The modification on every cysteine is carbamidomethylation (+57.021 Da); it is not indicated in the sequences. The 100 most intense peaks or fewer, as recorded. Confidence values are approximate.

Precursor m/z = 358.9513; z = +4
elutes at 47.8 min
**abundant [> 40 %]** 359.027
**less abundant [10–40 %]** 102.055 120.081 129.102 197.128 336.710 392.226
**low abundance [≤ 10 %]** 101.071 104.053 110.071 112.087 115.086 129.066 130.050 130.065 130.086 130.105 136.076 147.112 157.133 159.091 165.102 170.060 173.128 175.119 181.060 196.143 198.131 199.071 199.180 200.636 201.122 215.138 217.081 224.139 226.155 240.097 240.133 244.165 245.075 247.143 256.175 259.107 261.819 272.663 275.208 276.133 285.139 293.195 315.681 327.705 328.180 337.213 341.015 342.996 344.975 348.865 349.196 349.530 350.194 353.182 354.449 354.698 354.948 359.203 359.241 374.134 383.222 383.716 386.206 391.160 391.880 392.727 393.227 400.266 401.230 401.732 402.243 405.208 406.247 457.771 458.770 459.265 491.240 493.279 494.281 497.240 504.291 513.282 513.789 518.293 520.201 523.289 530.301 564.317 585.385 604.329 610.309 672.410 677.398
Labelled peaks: 147.11 is y1 +K, 275.21 is y2 +K, 406.25 is y3 +M, 493.28 is y4 +S, 247.14 is y4++, 564.32 is y5 +A, 677.40 is y6 +L, 129.10 is y1-H2O, 130.09 is y1-NH3, 458.77 is y8-H2O++, 523.29 is y9-NH3++, 224.14 is b2-H2O, 353.18 is b3-H2O, 101.07 is a1, 354.45 is parent-H2O++++, 102.06 is imm. E, 104.05 is imm. M, 354.70 is parent-H2O++++ iso1, 354.95 is parent-H2O++++ iso2, 494.28 is y4 iso1
Peptide call: QIEQEKLASMKK (99%)
Formula: C61H109N17O20S; Calculated mass: 1431.7755 Da; Precursor error: +0.4 ppm; Matched intensity: 21%; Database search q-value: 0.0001; Species: Homo sapiens; Observed mass: 1431.776 Da; Order not fixed by the main ion series: Q1-K6

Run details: The study's record names Homo sapiens and Mus musculus. Protease for the digest: trypsin. Which instrument? Q Exactive.